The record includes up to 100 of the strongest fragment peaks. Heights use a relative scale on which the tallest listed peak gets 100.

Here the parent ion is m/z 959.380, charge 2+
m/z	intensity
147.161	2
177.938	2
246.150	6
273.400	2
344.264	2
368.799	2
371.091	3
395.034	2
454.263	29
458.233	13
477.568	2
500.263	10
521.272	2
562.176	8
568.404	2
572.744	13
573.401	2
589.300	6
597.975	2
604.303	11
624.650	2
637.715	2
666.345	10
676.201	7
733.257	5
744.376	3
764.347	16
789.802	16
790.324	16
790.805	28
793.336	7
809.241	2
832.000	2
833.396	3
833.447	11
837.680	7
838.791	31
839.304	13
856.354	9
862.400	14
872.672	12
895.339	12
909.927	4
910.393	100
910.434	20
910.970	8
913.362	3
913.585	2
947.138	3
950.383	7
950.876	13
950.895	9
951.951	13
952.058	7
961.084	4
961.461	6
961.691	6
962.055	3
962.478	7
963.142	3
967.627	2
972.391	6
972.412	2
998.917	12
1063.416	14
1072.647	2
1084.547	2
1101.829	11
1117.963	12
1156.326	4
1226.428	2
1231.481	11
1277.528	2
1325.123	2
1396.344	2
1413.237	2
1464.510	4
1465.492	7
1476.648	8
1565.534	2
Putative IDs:
#1 KIPDPDS(ph)DDVS(ph)EVDAR - 90%
Formula: C72H118N20O37P2; Explained intensity: 40%; Backbone bonds with an ion: 6 of 15; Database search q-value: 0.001; From protein: SWI/SNF-related matrix-associated actin-dependent regulator of chromatin subfamily A member 4 (SMARCA4, P51532); Location: 689-704; Taxon: Homo sapiens; Neutral mass: 1916.745 Da; Residues whose order the peaks leave open: P3-D4, P5-D6, S7-D9, V10-S11, E12-R16
Peak assignments:
454.263 b4
572.744 b10-H2O^2
589.300 y5
666.345 b6
789.802 y14-H3PO4^2
838.791 y14^2
895.339 y15^2
910.393 p-H3PO4^2
950.383 p-H2O^2
950.876 p-NH3^2
1063.416 b9
1231.481 b11-H3PO4
1464.510 y12

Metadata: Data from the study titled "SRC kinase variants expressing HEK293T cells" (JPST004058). Species of origin: Homo sapiens. HEK293T cells expressing GFP-fused SRC kinase domain variants were compared with GFP-only control cells. Phosphopeptides were enriched and analysed by phosphoproteomics to study the effects of the variants. Sample conditions: strain: HEK293T; material: cell lysate; extract: TiO2 phosphopeptide enrichment; genotype: GFP only (control). Proteolysis: trypsin.